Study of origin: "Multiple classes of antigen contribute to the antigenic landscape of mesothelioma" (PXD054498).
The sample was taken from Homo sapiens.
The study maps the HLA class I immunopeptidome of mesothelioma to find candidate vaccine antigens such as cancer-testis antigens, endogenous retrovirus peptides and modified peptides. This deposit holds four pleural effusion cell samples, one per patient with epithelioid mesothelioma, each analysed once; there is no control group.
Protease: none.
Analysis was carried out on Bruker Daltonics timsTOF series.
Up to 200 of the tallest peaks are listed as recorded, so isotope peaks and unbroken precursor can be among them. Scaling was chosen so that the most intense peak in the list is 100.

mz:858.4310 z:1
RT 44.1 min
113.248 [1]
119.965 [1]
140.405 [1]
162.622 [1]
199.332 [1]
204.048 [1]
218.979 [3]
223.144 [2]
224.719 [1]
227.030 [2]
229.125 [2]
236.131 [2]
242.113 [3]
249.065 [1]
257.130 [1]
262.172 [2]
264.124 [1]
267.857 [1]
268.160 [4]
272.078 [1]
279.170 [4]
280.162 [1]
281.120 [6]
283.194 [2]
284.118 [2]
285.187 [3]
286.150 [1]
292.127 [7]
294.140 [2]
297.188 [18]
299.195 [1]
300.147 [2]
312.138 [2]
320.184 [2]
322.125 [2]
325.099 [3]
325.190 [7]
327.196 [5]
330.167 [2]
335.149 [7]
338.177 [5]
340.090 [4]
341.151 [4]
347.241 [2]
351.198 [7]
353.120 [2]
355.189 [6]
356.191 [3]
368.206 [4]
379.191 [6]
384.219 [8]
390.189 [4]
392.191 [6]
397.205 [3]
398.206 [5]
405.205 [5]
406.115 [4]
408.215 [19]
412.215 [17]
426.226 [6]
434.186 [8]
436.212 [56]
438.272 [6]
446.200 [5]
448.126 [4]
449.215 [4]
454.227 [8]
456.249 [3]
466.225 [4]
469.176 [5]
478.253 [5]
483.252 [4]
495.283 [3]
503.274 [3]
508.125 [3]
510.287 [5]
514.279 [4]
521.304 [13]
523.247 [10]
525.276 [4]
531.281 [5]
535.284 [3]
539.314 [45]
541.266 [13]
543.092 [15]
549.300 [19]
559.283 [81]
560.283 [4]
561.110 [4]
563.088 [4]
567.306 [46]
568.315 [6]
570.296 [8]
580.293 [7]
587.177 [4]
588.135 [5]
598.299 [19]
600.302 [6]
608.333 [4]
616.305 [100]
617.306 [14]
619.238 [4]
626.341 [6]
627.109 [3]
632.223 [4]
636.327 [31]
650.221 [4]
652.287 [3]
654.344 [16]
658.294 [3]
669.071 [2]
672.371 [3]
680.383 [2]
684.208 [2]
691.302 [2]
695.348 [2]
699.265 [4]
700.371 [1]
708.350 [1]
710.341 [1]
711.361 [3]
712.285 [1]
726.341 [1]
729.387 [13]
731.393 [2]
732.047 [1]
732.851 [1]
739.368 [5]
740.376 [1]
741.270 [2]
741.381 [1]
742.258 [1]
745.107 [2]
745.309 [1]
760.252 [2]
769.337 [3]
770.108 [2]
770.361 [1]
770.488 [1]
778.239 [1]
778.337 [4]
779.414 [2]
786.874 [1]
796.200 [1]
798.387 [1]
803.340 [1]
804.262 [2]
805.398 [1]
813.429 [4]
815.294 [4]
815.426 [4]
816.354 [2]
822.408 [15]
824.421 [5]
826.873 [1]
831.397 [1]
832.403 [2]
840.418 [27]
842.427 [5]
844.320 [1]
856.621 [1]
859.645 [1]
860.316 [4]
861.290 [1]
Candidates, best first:
1. ELGPGLSW | confident
Modified residues: none
Calculated monoisotopic mass: 857.4283 Da
Mass error: -5.4 ppm
Explained intensity: 54%
Precursor neutral mass: 857.424 Da
Residues whose order the peaks leave open: none
Interpreted peaks:
  292.127 y2
  405.205 y3
  559.283 y5
  616.305 y6
  729.387 y7
  397.205 b4
  454.227 b5
  567.306 b6
  654.344 b7
  541.266 y5-H2O
  598.299 y6-H2O
  379.191 b4-H2O
  436.212 b5-H2O
  549.300 b6-H2O
  636.327 b7-H2O
  426.226 a5
  539.314 a6
  626.341 a7
  840.418 precursor-H2O
  268.160 internal LGP
  325.190 internal LGPG
  355.189 internal PGLS
  356.191 internal PGLS 13C
  560.283 y5 13C
  568.315 b6 13C
  617.306 y6 13C